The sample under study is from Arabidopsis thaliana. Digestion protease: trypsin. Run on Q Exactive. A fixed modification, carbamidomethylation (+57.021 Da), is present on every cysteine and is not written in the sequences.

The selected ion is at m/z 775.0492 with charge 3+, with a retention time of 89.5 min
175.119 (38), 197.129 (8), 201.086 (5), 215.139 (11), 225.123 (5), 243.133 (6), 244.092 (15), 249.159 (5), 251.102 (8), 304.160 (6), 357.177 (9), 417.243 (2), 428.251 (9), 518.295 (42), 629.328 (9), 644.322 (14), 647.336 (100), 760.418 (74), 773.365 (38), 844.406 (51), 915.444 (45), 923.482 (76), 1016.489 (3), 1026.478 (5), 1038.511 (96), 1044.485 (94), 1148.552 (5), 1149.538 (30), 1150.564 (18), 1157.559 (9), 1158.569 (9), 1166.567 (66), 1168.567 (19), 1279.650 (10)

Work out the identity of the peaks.
175.119 -> y1; 197.129 -> internal TL-H2O; 201.086 -> internal EA; 215.139 -> internal TL; 225.123 -> internal EI-H2O; 243.133 -> internal EI; 244.092 -> internal QD; 304.160 -> y2; 357.177 -> internal IQD; 417.243 -> y3; 428.251 -> b4; 518.295 -> y4; 629.328 -> y5-H2O; 644.322 -> b6; 647.336 -> y5; 760.418 -> y6; 773.365 -> b7; 844.406 -> b8; 915.444 -> b9; 923.482 -> y7; 1016.489 -> a10; 1026.478 -> b10-H2O; 1038.511 -> y8; 1044.485 -> b10; 1148.552 -> y9-H2O; 1149.538 -> y9-NH3; 1157.559 -> b11; 1158.569 -> b11 13C; 1166.567 -> y9; 1279.650 -> y10

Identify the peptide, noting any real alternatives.
KADISEEAAEIQDYIETLER
Est. probability: 0.99

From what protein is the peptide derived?
Sugar transporter ERD6-like 7 (At2g48020, P93051), residues 227 to 246; number of other genes with the same peptide: 2.